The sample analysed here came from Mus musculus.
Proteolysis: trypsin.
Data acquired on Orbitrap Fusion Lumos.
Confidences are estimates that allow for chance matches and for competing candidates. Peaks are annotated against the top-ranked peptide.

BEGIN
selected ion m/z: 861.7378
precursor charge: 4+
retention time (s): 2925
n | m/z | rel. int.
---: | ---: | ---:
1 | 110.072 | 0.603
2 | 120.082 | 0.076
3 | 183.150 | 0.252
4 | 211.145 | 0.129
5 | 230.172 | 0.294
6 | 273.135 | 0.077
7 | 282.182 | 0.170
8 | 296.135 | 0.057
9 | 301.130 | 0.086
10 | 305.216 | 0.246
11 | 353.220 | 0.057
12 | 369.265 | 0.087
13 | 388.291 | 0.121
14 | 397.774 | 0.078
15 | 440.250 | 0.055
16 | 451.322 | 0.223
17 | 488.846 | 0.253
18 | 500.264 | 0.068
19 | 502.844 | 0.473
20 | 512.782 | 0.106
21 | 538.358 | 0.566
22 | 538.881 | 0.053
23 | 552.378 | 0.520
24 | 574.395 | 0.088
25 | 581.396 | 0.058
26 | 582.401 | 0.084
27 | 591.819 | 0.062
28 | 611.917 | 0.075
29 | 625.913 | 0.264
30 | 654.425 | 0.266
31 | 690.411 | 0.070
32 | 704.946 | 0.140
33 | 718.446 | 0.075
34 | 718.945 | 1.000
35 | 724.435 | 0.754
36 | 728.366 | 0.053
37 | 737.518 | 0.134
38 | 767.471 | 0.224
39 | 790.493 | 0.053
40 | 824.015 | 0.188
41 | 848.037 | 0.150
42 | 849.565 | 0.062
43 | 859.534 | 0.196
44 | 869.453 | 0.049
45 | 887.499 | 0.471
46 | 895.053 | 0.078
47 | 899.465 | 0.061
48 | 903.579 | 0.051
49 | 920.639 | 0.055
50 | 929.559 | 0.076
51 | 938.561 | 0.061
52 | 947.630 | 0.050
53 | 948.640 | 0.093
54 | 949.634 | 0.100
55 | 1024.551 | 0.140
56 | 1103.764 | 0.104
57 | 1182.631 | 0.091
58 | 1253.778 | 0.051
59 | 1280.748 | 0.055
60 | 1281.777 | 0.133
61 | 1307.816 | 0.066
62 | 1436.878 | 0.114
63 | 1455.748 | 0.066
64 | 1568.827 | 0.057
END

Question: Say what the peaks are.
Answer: imm(H) = 110.072, imm(F) = 120.082, internal-PL-CO = 183.150, internal-PL = 211.145, internal-HY-CO = 273.135, internal-PIA = 282.182, internal-GTH = 296.135, internal-HY = 301.130, whole tag = 305.216, internal-PIAA = 353.220, b1++ = 369.265, b2++ = 397.774, internal-PIAAS = 440.250, y1 = 451.322, b4++ = 502.844, y5++ = 512.782, y2 = 538.358, b5++ = 552.378, y7++ = 591.819, b6++ = 625.913, b7++ = 654.425, b8++ = 718.945, y3 = 724.435, y10++ = 728.366, b1 = 737.518, b9++ = 767.471, b10++ = 824.015, b11++ = 859.534, y4 = 887.499, b12++ = 895.053, y14++ = 899.465, b13-H2O++ = 929.559, b13++ = 938.561, y5 = 1024.551, y7 = 1182.631, b8 = 1436.878, y11 = 1568.827

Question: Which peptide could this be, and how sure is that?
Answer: (+304.21)-K(+304.21)GPLVFGEPIAASLGTDGTHYWSK(+304.21), probability 99%